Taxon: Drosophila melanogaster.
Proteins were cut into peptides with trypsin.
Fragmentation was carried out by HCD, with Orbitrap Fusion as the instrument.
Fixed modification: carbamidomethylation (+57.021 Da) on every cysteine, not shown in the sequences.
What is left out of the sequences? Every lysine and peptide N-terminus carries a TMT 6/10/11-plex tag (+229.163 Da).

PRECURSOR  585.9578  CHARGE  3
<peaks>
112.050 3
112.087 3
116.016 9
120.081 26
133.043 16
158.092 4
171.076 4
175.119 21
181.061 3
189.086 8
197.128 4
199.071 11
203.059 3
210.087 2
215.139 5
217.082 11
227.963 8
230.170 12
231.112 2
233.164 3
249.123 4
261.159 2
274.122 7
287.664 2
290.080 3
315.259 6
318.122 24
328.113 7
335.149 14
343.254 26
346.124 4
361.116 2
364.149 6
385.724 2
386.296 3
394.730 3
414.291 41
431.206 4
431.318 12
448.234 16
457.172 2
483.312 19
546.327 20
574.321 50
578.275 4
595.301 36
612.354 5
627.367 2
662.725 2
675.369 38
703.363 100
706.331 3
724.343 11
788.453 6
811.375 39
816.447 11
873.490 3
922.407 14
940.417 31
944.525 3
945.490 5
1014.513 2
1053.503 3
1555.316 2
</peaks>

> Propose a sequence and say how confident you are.
1. LACEIESEFLCR: firm, 99%

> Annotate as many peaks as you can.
{"703.363": "b4", "574.321": "b3", "414.291": "b2", "811.375": "y6", "675.369": "a4", "595.301": "y4", "940.417": "y7", "343.254": "b1", "120.081": "F immonium", "318.122": "y2-NH3", "175.119": "y1", "546.327": "a3", "133.043": "C(cam) immonium", "448.234": "y3", "922.407": "y7-H2O", "335.149": "y2", "230.170": "cleaved tag", "199.071": "internal ES-H2O", "217.082": "internal ES", "724.343": "y5", "816.447": "b5", "189.086": "internal ES-CO", "274.122": "internal LC", "328.113": "internal ESE-H2O", "788.453": "a5", "315.259": "a1", "364.149": "internal SEF", "945.490": "b6", "346.124": "internal ESE", "431.206": "y3-NH3", "158.092": "y1-NH3", "578.275": "y4-NH3", "1053.503": "y8", "112.087": "R-NH3 immonium", "386.296": "a2", "290.080": "internal CE", "706.331": "y5-H2O", "233.164": "internal FL-CO", "261.159": "internal FL", "361.116": "internal ACE", "1014.513": "b7-H2O"}